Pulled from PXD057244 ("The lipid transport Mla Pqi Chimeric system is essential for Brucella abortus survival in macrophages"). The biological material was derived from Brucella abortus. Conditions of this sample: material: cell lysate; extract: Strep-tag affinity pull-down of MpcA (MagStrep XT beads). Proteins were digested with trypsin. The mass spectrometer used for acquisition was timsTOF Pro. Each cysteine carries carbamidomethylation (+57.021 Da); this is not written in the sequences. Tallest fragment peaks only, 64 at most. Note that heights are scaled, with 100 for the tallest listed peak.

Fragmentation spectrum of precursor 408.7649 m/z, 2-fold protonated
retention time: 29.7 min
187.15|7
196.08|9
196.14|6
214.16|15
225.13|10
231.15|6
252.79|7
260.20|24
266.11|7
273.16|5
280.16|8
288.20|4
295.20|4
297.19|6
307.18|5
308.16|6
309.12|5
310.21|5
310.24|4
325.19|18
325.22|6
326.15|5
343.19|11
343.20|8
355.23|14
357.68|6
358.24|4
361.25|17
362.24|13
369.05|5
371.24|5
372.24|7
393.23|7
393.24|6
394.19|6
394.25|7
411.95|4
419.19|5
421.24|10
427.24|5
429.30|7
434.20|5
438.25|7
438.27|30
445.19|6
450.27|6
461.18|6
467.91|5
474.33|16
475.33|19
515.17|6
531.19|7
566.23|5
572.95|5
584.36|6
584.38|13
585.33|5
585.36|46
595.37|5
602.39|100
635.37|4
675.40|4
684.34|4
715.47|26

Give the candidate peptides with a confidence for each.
{"TLQITLK": "almost certain, 99%"}

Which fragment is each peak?
y2: 260.20
y3: 361.25
y4: 474.33
y5: 602.39
y6: 715.47
y6++: 358.24
b3: 343.20
y5-H2O: 584.38
y5-NH3: 585.36
b3-H2O: 325.19
b4-H2O: 438.27
a2: 187.15
int(LQI): 355.23

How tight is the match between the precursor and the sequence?
Computed m/z 408.7631, giving +4.4 ppm error.

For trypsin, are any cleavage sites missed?
Missed cleavages: none.

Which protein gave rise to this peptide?
Oligopeptide ABC transporter, periplasmic oligopeptide-binding protein (BruAb2_0685, Q577U2), residues 152 to 158.